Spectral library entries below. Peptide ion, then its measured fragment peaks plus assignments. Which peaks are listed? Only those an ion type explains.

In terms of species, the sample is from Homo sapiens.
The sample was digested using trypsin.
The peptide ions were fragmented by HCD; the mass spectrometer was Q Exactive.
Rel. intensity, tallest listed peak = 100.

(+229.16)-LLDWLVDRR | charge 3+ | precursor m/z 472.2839
157.109 3 y1-H2O+
158.093 5 y1-NH3+
159.092 52 imm W
166.114 42 y2++
175.119 47 y1+
230.170 26 whole tag
273.161 2 y4++
274.119 3 DW-CO internal
302.113 3 DW internal
313.210 6 y2-H2O+
314.194 16 y2-NH3+
315.260 12 a1+
329.703 3 y5++
331.221 14 y2+
343.255 28 b1+
371.205 3 VDR internal
414.233 3 y6-NH3++
415.198 3 LDW internal
422.743 33 y6++
428.237 2 y3-H2O+
428.343 3 a2+
429.220 10 y3-NH3+
456.339 17 b2+
527.306 8 y4-H2O+
528.289 16 y4-NH3+
545.317 4 y4+
571.366 100 b3+
640.389 4 y5-H2O+
641.375 9 y5-NH3+
729.448 7 a4+
757.446 15 b4+
827.452 3 y6-NH3+
870.531 3 b5+
942.482 3 y7-NH3+
1084.626 2 b7+
Posterior probability: 0.99

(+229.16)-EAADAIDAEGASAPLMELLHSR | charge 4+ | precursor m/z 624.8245
175.119 17 y1+
198.088 11 GAS-H2O internal
216.098 7 GAS internal
230.170 40 whole tag
258.108 6 AAD internal
262.151 9 y2+
300.156 7 DAI internal
359.213 7 b1+
399.209 12 y3+
430.251 10 b2+
471.229 6 PLME internal
501.288 9 b3+
512.295 10 y4+
548.304 14 y9++
616.315 100 b4+
687.352 94 b5+
754.422 17 y6+
800.437 8 b6+
885.460 28 y7+
915.463 17 b7+
998.546 14 y8+
1095.599 60 y9+
1253.674 9 y11+
Posterior probability: 0.90

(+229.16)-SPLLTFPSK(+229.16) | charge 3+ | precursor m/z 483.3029
120.081 87 imm F
183.149 16 PL-CO internal
211.144 15 PL internal
230.170 71 whole tag
280.684 28 y3++
289.207 11 a1+
317.202 48 b1+
324.228 5 PLL internal
376.276 73 y1+
414.256 4 b2+
445.298 4 y2-H2O+
463.308 89 y2+
499.344 29 a3+
527.339 83 b3+
542.350 5 y3-H2O+
560.361 100 y3+
612.428 15 a4+
640.423 44 b4+
707.429 6 y4+
713.480 5 a5+
723.461 41 b5-H2O+
741.471 21 b5+
Posterior probability: 0.99

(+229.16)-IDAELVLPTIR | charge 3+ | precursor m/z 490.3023
158.093 6 y1-NH3+
171.113 4 PT-CO internal
175.119 22 y1+
181.097 6 PT-H2O internal
185.165 6 LV-CO internal
187.144 4 TI-CO internal
197.128 2 TI-H2O internal
199.108 5 PT internal
213.159 1 LV internal
215.139 4 TI internal
230.170 14 whole tag
243.655 11 y4++
271.176 7 y2-NH3+
288.203 5 y2+
294.181 5 LPT-H2O internal
312.192 4 LPT internal
315.259 6 a1+
343.254 7 b1+
371.240 1 y3-H2O+
372.224 1 y3-NH3+
389.250 12 y3+
458.281 32 b2+
468.294 7 y4-H2O+
469.276 11 y4-NH3+
486.303 71 y4+
501.323 2 a3+
529.318 27 b3+
582.361 2 y5-NH3+
599.388 29 y5+
630.366 20 a4+
658.361 100 b4+
698.456 14 y6+
743.451 13 a5+
771.445 53 b5+
811.542 4 y7+
842.519 3 a6+
870.511 11 b6+
Posterior probability: 0.99

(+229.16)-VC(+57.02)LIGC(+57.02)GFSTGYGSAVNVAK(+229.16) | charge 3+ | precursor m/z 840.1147
120.081 52 imm F
136.076 26 imm Y
186.124 6 VN-CO internal
193.097 7 GY-CO internal
214.119 8 VN internal
218.060 5 GC(+57.02) internal
221.092 6 GY internal
230.170 58 whole tag
235.108 5 FS internal
275.081 5 GC(+57.02)G internal
301.244 6 a1+
329.239 12 b1+
376.276 68 y1+
447.313 100 y2+
489.270 26 b2+
546.382 30 y3+
574.356 11 a3+
602.354 52 b3+
643.398 6 y4-NH3+
660.425 60 y4+
687.444 8 a4+
715.438 65 b4+
759.494 28 y5+
772.459 23 b5+
830.531 12 y6+
904.495 10 a6+
917.564 8 y7+
932.490 27 b6+
974.583 18 y8+
989.511 48 b7+
1108.584 14 a8+
1136.579 32 b8+
1194.671 5 y10+
1205.608 6 b9-H2O+
1223.615 11 b9+
1324.656 5 b10+
1381.685 10 b11+
Posterior probability: 0.99

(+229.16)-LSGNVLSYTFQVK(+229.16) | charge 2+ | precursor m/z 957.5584
120.081 6 imm F
136.076 5 imm Y
230.170 100 whole tag
315.259 17 a1+
343.254 28 b1+
358.171 4 SGNV internal
376.276 62 y1+
430.286 11 b2+
475.344 21 y2+
487.309 7 b3+
573.356 9 a4+
586.376 4 y3-NH3+
601.352 39 b4+
603.401 12 y3+
672.424 18 a5+
700.419 31 b5+
750.470 12 y4+
813.503 21 b6+
851.518 12 y5+
882.526 7 b7-H2O+
900.535 15 b7+
949.045 7 precursor-NH3++
1014.587 7 y6+
1035.601 4 a8+
1045.588 5 b8-H2O+
1063.600 6 b8+
1101.611 10 y7+
1164.642 7 b9+
1214.703 6 y8+
1215.703 7 y8+ 13C
1439.776 8 b11+
1571.857 4 y12+
1572.865 5 y12+ 13C
Posterior probability: 0.99